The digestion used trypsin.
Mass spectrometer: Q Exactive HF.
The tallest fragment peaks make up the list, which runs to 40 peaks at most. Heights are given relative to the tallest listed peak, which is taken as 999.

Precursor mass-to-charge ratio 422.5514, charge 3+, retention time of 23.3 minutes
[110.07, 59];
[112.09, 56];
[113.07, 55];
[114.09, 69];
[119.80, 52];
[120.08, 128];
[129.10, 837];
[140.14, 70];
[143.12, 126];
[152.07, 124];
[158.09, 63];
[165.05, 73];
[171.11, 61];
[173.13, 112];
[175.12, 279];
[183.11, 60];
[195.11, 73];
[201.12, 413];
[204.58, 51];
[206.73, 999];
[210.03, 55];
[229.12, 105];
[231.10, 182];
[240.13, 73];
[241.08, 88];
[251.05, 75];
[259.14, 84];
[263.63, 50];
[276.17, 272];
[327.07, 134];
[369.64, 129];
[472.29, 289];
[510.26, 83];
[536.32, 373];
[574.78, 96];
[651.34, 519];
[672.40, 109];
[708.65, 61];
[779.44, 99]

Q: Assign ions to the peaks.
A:
112.09: immonium R-NH3
120.08: immonium F
158.09: y1-NH3
175.12: y1
201.12: a2
229.12: b2
259.14: y2-NH3
276.17: y2
510.26: y8-H2O(2+)
536.32: y4
574.78: y9-H2O(2+)
651.34: y5
779.44: y6

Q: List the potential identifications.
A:
1) VEEEKDLFTR (confident)

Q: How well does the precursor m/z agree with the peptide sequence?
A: m/z calculated: 422.5506. Resulting error: +1.9 ppm.

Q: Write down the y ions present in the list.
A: y1, y2, y4, y5 and y6.

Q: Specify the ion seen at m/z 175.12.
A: The peak at m/z 175.12 comes from y1, that is, the last residue (R), charge 1+.